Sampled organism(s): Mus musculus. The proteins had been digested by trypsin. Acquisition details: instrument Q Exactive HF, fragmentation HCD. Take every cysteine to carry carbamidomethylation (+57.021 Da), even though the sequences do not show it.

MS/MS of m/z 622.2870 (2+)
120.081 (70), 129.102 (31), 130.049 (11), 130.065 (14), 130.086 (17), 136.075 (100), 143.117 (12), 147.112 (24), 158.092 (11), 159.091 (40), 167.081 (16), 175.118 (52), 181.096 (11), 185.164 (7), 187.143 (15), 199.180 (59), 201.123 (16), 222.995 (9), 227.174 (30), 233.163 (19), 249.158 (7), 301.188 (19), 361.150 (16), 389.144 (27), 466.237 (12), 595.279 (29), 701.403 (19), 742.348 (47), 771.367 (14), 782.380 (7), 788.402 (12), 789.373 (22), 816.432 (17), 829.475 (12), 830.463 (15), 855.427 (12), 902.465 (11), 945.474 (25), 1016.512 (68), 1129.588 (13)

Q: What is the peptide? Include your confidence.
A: [Gln->pyro-Glu]-QNYLFEQYR 0.99

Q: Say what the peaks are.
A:
| m/z | ion |
|---|---|
| 136.075 | imm Y |
| 120.081 | imm F |
| 175.118 | y1 |
| 742.348 | y5 |
| 595.279 | y4 |
| 389.144 | b3 |
| 361.150 | a3 |
| 855.427 | y6 |
| 466.237 | y3 |
| 158.092 | y1-NH3 |

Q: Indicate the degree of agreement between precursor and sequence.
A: Theoretical m/z 622.2907; mass error -6.0 ppm.

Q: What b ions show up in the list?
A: b3.

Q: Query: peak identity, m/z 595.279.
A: The ion at m/z 595.279 is y4, corresponding to the last 4 residues (EQYR), charge 1+.

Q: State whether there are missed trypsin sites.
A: No, none.